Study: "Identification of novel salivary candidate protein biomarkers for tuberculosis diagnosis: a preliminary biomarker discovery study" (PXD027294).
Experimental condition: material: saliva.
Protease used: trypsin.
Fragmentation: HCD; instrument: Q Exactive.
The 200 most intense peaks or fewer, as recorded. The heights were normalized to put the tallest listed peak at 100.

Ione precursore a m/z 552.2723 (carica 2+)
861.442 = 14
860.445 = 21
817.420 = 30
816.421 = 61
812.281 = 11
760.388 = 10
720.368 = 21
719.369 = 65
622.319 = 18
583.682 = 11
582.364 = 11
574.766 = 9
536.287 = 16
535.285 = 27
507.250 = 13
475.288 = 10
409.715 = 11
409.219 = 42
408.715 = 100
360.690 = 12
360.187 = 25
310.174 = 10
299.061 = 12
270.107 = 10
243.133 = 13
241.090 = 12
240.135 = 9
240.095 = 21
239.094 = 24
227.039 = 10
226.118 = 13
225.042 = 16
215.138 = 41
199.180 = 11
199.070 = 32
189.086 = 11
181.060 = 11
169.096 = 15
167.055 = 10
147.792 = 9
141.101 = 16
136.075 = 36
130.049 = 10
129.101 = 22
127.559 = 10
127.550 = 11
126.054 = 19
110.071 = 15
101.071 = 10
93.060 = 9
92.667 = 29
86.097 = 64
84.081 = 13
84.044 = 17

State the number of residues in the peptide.
10 amino acid residues.

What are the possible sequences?
ESAPPSPQYK
Probability correct: 99%
Other contenders: -

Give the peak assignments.
84.044 imm E-H2O, 84.081 imm K-NH3, 101.071 imm Q, 129.101 y1-H2O, 136.075 imm Y, 141.101 internal AP-CO, 169.096 internal AP, 189.086 a2, 199.070 b2-H2O, 226.118 internal PQ, 270.107 b3-H2O, 310.174 y2, 360.187 y6++, 360.690 y6++ isotope, 408.715 y7++, 409.219 y7++ isotope, 507.250 internal PPSPQ, 535.285 y4, 536.287 y4 isotope, 622.319 y5, 719.369 y6, 720.368 y6 isotope, 816.421 y7, 817.420 y7 isotope

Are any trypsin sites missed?
No, none.

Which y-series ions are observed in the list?
y2, y4, y5, y6 and y7.

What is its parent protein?
Gamma-glutamylcyclotransferase (GGCT, O75223), residues 131 to 140.

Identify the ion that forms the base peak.
The peak at m/z 408.715 belongs to y7++, i.e. the last 7 residues (PPSPQYK), charge 2+.